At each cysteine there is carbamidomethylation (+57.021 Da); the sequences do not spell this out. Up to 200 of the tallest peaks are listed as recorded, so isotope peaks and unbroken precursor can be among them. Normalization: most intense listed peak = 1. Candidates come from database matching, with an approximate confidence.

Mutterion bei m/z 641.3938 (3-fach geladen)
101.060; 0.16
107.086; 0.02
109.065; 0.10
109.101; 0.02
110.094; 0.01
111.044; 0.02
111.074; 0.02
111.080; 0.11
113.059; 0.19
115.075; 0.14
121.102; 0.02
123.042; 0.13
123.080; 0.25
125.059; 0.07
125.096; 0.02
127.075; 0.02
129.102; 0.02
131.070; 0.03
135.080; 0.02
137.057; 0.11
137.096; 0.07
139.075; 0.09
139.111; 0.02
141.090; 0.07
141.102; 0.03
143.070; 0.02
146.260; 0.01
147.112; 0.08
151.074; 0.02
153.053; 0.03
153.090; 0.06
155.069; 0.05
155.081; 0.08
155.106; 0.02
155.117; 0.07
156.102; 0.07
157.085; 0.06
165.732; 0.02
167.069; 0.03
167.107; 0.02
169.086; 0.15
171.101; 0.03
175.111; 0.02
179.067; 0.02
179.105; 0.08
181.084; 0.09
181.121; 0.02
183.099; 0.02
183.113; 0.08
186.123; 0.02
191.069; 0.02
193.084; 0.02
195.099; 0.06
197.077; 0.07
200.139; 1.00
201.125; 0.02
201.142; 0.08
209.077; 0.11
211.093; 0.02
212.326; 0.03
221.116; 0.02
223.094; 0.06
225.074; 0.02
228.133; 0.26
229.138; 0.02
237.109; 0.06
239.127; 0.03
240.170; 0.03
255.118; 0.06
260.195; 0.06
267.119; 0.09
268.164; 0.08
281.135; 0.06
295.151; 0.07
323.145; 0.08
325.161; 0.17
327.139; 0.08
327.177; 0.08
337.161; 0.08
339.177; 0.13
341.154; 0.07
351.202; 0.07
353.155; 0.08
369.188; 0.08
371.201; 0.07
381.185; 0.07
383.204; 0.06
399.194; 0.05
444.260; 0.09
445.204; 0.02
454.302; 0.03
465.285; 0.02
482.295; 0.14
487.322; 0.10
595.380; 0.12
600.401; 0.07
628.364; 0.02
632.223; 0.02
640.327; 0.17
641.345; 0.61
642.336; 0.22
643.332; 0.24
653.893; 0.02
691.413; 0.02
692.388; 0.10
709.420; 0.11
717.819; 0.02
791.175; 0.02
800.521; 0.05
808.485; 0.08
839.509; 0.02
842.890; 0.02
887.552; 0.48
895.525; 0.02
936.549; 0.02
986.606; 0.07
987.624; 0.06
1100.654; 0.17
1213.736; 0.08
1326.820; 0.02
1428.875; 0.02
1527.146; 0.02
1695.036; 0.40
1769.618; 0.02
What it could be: {"NIPGITLLNVSK(lac)LNILK": 0.75, "anything else": 0.25}
Fragment assignments:
147.112 y1
260.195 y2
487.322 y4
600.401 y5
800.521 y6
887.552 y7
1100.654 y9
1213.736 y10
1326.820 y11
1695.036 y15
228.133 b2
709.420 b7
936.549 b9
129.102 y1-18
839.509 y15-17^2+
691.413 b7-18
692.388 b7-17
200.139 a2
268.164 internal IPG
454.302 internal LNIL
482.295 internal PGITL
595.380 internal PGITLL
201.142 a2 iso1
229.138 b2 iso1

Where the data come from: The study covers Homo sapiens and Mus musculus. The study asks how polyglutamine-expanded huntingtin disrupts translation, leading to ribosome pausing, collisions and eIF5A depletion in Huntington's disease models. Proteomics was done on isolated polysomes, including RNase-digested polysomes, and on detergent-resistant aggregate fractions from HD mouse brain and cultured cells. Sample conditions: method: HCD, Orbitrap MS/MS peak list (MaxQuant). Enzyme: trypsin. The software merged each recognised isotope cluster into one peak at charge 1.